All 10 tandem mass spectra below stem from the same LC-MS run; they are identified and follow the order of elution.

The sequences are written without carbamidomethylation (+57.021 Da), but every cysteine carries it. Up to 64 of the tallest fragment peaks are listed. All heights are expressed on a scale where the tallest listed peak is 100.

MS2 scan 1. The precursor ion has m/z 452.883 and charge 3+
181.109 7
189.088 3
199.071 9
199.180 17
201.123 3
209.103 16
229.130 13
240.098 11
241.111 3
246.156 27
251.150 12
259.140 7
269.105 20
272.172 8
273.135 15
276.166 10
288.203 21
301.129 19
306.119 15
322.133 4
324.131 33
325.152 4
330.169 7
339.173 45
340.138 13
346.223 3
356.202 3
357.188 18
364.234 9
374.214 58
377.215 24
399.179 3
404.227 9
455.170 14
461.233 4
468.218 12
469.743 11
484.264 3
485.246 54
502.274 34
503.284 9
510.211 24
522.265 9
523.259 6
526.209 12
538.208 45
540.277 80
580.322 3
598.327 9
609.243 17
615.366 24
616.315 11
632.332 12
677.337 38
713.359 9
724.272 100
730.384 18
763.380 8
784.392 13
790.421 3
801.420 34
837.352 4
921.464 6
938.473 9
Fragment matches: b7-H2O (724.272); y3 (374.214); y4-NH3 (485.246); b5-H2O (538.208); y4 (502.274); y7 (801.420); internal-HAD (324.131); y2 (246.156); internal-MH (269.105); y3-NH3 (357.188); y6 (730.384); b6-H2O (609.243); internal-HA (209.103); internal-MHAD (455.170); y7-NH3 (784.392); y2-NH3 (229.130); y8++ (469.743); y8 (938.473); y6-NH3 (713.359); y5-NH3 (598.327); b2-H2O (199.071); internal-HA-CO (181.109); y8-NH3++ (461.233); b8-H2O (837.352); internal-MH-CO (241.111); y3-H2O (356.202); y4-H2O (484.264); a2 (189.088)
Candidate: ESAMHADLQQAR - confident, 99%
Elemental formula: C54H89N19O20S
Calculated monoisotopic mass: 1355.6252 Da
Stretches of unproven order: E1-M4, D7-L8, A11-R12
Likely also present: LLHYTTR (2+), giving y2 (276.166); b3 (364.234); y3 (377.215); y4 (540.277); y5 (677.337); y6 (790.421)

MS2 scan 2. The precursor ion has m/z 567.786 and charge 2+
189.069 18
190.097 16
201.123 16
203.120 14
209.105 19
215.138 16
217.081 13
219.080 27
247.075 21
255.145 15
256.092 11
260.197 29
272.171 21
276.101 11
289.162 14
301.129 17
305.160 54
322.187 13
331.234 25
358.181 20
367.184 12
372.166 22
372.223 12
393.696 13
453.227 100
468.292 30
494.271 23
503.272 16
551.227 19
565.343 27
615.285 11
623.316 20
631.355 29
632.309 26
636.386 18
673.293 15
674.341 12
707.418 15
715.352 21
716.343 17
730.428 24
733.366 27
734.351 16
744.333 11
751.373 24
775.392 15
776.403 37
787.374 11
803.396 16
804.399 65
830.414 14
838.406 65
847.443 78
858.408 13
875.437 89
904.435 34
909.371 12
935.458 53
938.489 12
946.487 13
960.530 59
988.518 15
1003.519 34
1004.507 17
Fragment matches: y9 (1003.519); y4 (468.292); y2 (260.197); y5 (631.355); y3 (331.234); y6 (730.428); b2 (189.069); b3 (276.101)
Candidate: MGSEVYHALK - probable, 90%
Elemental formula: C50H79N13O15S
Calculated monoisotopic mass: 1133.5539 Da
Stretches of unproven order: L9-K10
Likely also present: VTPSQEAFTR (2+), giving b2 (201.123); y4 (494.271); y5 (623.316); y6 (751.373); y7 (838.406); y8 (935.458)

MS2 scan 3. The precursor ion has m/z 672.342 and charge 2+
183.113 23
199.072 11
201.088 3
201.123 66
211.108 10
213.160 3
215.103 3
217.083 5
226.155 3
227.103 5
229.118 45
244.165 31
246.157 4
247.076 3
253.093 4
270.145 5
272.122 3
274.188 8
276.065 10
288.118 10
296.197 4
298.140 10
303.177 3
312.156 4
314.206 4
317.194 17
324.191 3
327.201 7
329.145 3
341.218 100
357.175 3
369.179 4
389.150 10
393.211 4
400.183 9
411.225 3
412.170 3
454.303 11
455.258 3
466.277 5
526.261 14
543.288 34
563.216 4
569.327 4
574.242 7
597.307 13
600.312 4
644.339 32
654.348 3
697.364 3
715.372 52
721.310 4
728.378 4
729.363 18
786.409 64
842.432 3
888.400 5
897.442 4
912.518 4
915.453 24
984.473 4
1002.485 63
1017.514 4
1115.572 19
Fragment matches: a2 (201.123); y8 (786.409); y10 (1002.485); y7 (715.372); b2 (229.118); y5 (543.288); y6 (644.339); y9 (915.453); y11 (1115.572); y3 (317.194); y5-NH3 (526.261); internal-SE-H2O (199.072); b2-H2O (211.108); internal-SEA (288.118); internal-PEA (298.140); internal-ATP (270.145); internal-SE (217.083); internal-PE (227.103); a3 (314.206); y9-H2O (897.442); y2 (246.157); y10-H2O (984.473); internal-PEAA (369.179); y7-H2O (697.364); internal-EA (201.088); b4-H2O (411.225); b3-H2O (324.191); internal-EAA (272.122); internal-VL (213.160)
Candidate: EVLSEAATPEAAR - confident, 99%
Elemental formula: C56H94N16O22
Calculated monoisotopic mass: 1342.6729 Da
Stretches of unproven order: E1-V2, P9-E10, A12-R13

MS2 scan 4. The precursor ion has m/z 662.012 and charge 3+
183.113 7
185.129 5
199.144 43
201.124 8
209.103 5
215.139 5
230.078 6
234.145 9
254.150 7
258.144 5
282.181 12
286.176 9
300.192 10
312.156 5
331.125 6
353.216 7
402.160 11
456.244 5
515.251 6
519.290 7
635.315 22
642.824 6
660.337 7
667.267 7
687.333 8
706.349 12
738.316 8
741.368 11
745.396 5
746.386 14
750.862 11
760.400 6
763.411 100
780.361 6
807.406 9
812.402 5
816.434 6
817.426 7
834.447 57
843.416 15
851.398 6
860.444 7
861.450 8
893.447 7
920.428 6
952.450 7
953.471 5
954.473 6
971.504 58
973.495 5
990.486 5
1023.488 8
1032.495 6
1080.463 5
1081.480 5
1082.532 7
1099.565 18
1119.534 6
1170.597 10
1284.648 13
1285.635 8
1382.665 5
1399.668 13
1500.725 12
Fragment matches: y6 (763.411); y8 (971.504); y7 (834.447); b2 (199.144); y9 (1099.565); y6-NH3 (746.386); y11 (1284.648); y12 (1399.668); b3-H2O (282.181); y13 (1500.725); internal-TDNA (402.160); y13++ (750.862); y10 (1170.597); b3 (300.192); internal-TAL (286.176); y14++ (807.406); y2 (234.145); internal-VT (201.124); y9-NH3 (1082.532); y7-NH3 (817.426); internal-VT-H2O (183.113); b4-H2O (353.216); y4 (519.290); y16++ (893.447); y8-NH3 (954.473); internal-DN (230.078); internal-TDN (331.125); y7-H2O (816.434); y11++ (642.824); internal-LT (215.139); internal-HA (209.103); internal-AL (185.129); y6-H2O (745.396)
Candidate: VVTALTDNAQHAPFRESK - confident, 99%
Elemental formula: C86H138N26O28
Calculated monoisotopic mass: 1983.0174 Da
Stretches of unproven order: P13-F14, R15-E16, S17-K18

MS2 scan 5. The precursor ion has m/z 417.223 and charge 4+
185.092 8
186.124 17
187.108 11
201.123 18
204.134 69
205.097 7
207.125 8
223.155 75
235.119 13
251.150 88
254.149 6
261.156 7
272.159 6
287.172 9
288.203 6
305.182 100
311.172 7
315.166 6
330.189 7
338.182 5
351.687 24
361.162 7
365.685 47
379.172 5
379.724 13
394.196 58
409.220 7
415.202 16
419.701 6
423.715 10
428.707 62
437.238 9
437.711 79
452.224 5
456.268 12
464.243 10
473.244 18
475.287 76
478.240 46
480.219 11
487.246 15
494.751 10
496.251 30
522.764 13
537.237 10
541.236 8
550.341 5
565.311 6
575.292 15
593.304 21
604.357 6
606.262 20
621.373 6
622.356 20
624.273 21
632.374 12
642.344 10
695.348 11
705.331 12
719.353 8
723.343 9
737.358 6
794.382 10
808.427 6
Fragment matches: y3 (305.182); b2 (251.150); b9++ (437.711); y5 (475.287); a2 (223.155); y2 (204.134); b9-H2O++ (428.707); b8++ (394.196); b7++ (365.685); b5-H2O (478.240); b5 (496.251); b6 (593.304); y6 (622.356); y4-NH3++ (201.123); y2-H2O (186.124); b6-H2O (575.292); b10++ (487.246); b11++ (522.764); internal-PH (235.119); y2-NH3 (187.108); y3-H2O (287.172); internal-SP (185.092); internal-PH-CO (207.125); b4 (409.220); internal-FG (205.097); internal-GSVA (315.166); a6 (565.311); internal-LSA (272.159); internal-LSA-H2O (254.149); internal-SPHG (379.172); b3 (338.182)
Candidate: HLSASPHGSVAFGLTGK - confident, 99%
Elemental formula: C74H116N22O22
Calculated monoisotopic mass: 1664.8635 Da
Stretches of unproven order: H1-L2, G13-L14, G16-K17

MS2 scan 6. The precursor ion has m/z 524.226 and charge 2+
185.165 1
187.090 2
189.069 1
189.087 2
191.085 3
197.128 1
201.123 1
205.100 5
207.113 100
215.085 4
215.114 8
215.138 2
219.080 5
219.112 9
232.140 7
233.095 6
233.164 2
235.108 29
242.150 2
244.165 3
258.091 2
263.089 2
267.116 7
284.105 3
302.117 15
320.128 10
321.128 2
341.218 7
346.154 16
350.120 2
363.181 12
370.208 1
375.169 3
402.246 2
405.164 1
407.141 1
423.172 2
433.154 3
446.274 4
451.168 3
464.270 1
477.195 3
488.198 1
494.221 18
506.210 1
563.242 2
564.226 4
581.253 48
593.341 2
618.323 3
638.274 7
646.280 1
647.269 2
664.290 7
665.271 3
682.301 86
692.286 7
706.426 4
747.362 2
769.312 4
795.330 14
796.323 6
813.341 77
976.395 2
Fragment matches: a2 (207.113); y6 (682.301); y7 (813.341); y5 (581.253); b2 (235.108); y4 (494.221); y3-NH3 (346.154); internal-MTS-H2O (302.117); y7-H2O (795.330); y3 (363.181); internal-MTS (320.128); y2-NH3 (215.114); y2 (232.140); y6-H2O (664.290); internal-MT (233.095); internal-MT-CO (205.100); internal-SM (219.080); y5-NH3 (564.226); internal-MT-H2O (215.085); y4-NH3 (477.195); internal-MTSM (451.168); y6-NH3 (665.271); internal-SM-CO (191.085); y8 (976.395); y5-H2O (563.242); internal-TS (189.087); internal-SMM (350.120); internal-MM (263.089); internal-MG (189.069); internal-SMMG (407.141)
Candidate: AYMTSMMGR - confident, 99%
Elemental formula: C42H70N12O13S3
Calculated monoisotopic mass: 1046.4347 Da
Stretches of unproven order: G8-R9

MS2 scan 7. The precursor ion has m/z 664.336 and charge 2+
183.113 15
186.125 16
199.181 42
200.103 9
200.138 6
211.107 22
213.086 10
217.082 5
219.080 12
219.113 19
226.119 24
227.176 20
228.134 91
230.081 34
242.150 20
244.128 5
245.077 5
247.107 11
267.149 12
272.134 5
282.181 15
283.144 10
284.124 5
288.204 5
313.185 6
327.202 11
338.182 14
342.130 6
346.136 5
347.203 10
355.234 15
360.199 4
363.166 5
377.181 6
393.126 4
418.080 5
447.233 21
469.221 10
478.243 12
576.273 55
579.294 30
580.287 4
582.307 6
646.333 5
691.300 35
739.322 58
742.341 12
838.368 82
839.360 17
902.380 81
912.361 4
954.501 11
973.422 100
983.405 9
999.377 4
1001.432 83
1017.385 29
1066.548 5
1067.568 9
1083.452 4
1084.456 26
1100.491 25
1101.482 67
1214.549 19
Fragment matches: y8 (973.422); y7 (902.380); y9 (1101.482); y6 (739.322); a2 (199.181); y5 (579.294); y9-NH3 (1084.456); b2 (227.176); b3 (355.234); y4 (478.243); y3 (347.203); internal-LQA (313.185); internal-QAY (363.166); internal-CTM (393.126)
Candidate: ILQAYCTMATR - probable, 90%
Elemental formula: C56H94N16O17S2
Calculated monoisotopic mass: 1326.6424 Da
Stretches of unproven order: A9-R11
Likely also present: INVYFDESAGGR (2+), giving b2 (228.134); b3 (327.202); y4 (360.199); y5 (447.233); y6 (576.273); y7 (691.300); y8 (838.368); y9 (1001.432); y11 (1214.549)

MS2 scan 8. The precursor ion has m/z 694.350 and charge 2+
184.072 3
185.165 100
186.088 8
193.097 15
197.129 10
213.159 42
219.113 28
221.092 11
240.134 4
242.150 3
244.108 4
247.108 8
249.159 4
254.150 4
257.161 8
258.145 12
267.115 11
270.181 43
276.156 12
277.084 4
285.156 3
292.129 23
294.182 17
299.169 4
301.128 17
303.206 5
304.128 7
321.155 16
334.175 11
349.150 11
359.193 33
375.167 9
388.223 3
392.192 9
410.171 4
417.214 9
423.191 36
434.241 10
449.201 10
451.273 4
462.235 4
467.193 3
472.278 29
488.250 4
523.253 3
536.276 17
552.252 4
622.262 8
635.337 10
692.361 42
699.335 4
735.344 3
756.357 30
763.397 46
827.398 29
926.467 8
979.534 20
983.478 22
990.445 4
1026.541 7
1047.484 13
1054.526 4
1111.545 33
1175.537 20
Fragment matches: a2 (185.165); y7-CH4SO (763.397); b3 (270.181); b2 (213.159); y6-CH4SO (692.361); y3 (423.191); y3-CH4SO (359.193); y11-CH4SO (1111.545); y6 (756.357); y4-CH4SO (472.278); y7 (827.398); internal-AGY (292.129); y9-CH4SO (983.478); y11 (1175.537); y4 (536.276); y9 (1047.484); y2-H2O (258.145); y2 (276.156); internal-GYL (334.175); internal-GAGY (349.150); y5-CH4SO (635.337); y8-CH4SO (926.467); internal-GAG (186.088); y10-CH4SO (1054.526); y5 (699.335); internal-LGAG (299.169); internal-LGA (242.150)
Candidate: VLGAGYAGYLM[Oxidation]EK - confident, 99%
Elemental formula: C63H98N14O19S
Calculated monoisotopic mass: 1386.6853 Da
Stretches of unproven order: V1-L2, G5-Y6, E12-K13

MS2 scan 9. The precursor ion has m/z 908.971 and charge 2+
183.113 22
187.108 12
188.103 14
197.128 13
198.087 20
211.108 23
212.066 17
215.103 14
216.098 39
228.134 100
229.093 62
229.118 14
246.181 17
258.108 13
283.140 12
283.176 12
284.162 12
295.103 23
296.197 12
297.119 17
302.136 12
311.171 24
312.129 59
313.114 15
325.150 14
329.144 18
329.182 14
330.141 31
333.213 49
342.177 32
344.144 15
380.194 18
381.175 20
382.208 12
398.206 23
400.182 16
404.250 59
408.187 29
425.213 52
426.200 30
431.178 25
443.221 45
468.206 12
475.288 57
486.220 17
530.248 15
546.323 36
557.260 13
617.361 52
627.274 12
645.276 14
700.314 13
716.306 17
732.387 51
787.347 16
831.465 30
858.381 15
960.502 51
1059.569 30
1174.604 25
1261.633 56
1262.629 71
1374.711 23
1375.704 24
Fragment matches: b2 (228.134); y13 isotope (1262.629); internal-NN (229.093); internal-NNT-H2O (312.129); y4 (404.250); y5 (475.288); y13 (1261.633); b4-H2O (425.213); y7 (617.361); y8 (732.387); y10 (960.502); y3 (333.213); b4 (443.221); internal-NT (216.098); y6 (546.323); b3 (342.177); internal-NNT (330.141); y11 (1059.569); y9 (831.465); b4-NH3 (426.200); y12 (1174.604); internal-SDVE (431.178); y14 isotope (1375.704); internal-NTL-H2O (311.171); b2-NH3 (211.108); y14 (1374.711); internal-NT-H2O (198.087); internal-DAAA (329.144); y2 (246.181); internal-DVE (344.144); internal-NT-CO (188.103); b3-NH3 (325.150); internal-VE (229.118); internal-NTL (329.182); internal-DV (215.103); internal-DAA (258.108); internal-SDV (302.136); internal-SV (187.108)
Candidate: INNTLSDVEVDAAAASVK - confident, 99%
Elemental formula: C76H129N21O30
Calculated monoisotopic mass: 1815.9214 Da
Stretches of unproven order: I1-N2, V17-K18

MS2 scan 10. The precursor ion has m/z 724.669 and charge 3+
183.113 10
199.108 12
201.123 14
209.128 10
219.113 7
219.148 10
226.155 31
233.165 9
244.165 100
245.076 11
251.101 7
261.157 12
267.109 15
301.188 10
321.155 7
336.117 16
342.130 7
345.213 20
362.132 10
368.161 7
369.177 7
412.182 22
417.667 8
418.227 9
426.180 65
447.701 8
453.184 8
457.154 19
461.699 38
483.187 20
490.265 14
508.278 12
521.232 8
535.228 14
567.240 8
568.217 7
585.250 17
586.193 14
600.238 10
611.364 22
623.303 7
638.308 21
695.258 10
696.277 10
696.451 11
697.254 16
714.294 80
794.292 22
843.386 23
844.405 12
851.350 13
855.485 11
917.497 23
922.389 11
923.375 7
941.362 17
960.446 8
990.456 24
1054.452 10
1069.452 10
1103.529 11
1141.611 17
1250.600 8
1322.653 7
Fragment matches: y2 (244.165); b6 (714.294); b7++ (426.180); b8++ (461.699); b2 (226.155); y8 (990.456); y7 (843.386); internal-FGYD (483.187); y3 (345.213); internal-PEDD (457.154); b5 (585.250); internal-GYD (336.117); internal-EH (267.109); b9++ (535.228); y4-H2O (490.265); b7 (851.350); y4 (508.278); internal-FL (261.157); internal-TP (199.108); b8 (922.389); internal-ED (245.076); b2-NH3 (209.128); b9 (1069.452); b6-H2O (696.277); internal-FL-CO (233.165); b8-NH3++ (453.184); b7-NH3++ (417.667); y10 (1250.600); b5-H2O (567.240); y5 (623.303); internal-AF (219.113); internal-PED (342.130); internal-FGY (368.161)
Candidate: KPEDDEHAFLFGYDYTPK - confident, 99%
Elemental formula: C101H138N22O32
Calculated monoisotopic mass: 2170.9848 Da
Stretches of unproven order: K1-P2, E3-D5, G12-Y13, P17-K18

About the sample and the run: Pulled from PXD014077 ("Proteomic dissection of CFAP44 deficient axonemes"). Organism(s): Leishmania mexicana MHOM/GT/2001/U1103. Conditions of this sample: strain: MHOM/GT/2001/U1103 Cas9 T7; material: flagellar skeletons (axonemes) of promastigotes; genotype: parental (Cas9 T7); extract: detergent- and salt-insoluble flagellar skeleton fraction. The proteins had been digested by trypsin. The mass spectrometer used was Q Exactive, with HCD as the fragmentation method.